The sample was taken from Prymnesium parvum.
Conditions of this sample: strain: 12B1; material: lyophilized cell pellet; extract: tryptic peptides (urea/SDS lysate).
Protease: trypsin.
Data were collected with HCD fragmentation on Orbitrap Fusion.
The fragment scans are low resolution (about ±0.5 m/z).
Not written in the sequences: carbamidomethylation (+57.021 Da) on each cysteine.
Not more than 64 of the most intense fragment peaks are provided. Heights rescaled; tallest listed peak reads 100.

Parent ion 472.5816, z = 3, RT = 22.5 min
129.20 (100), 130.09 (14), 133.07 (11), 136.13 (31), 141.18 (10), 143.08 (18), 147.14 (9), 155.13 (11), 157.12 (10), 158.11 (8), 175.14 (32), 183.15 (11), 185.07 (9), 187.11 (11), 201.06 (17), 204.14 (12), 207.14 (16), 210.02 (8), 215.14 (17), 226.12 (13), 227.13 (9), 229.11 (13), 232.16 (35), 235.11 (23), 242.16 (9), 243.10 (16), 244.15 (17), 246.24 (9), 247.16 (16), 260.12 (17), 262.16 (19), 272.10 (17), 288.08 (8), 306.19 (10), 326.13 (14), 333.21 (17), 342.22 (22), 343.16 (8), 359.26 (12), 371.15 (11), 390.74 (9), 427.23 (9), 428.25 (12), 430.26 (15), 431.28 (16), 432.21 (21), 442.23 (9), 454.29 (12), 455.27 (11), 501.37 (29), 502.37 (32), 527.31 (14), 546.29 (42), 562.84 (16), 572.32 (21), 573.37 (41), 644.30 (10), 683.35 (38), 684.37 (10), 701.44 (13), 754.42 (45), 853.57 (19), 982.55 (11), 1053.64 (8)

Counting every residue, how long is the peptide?
The peptide has 13 residues.

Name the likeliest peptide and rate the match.
KYAAEVAHNVSAR - 99%

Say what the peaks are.
136.13: imm. Y, 157.12: y1-H2O, 175.14: y1, 229.11: y2-NH3, 246.24: y2, 333.21: y3, 342.22: y6^2, 432.21: y4, 527.31: y10^2, 546.29: y5, 562.84: y11^2, 644.30: y12^2 or b6-H2O, 683.35: y6, 684.37: y6+i, 754.42: y7, 982.55: y9, 1053.64: y10

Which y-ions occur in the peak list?
y1, y2, y3, y4, y5, y6, y7, y9, y10 and y11.

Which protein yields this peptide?
60S ribosomal protein L32 (AB1Y20_016503, A0AB34ICY6), residues 92 to 104.

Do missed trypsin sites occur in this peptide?
Missed sites: 1, after K1.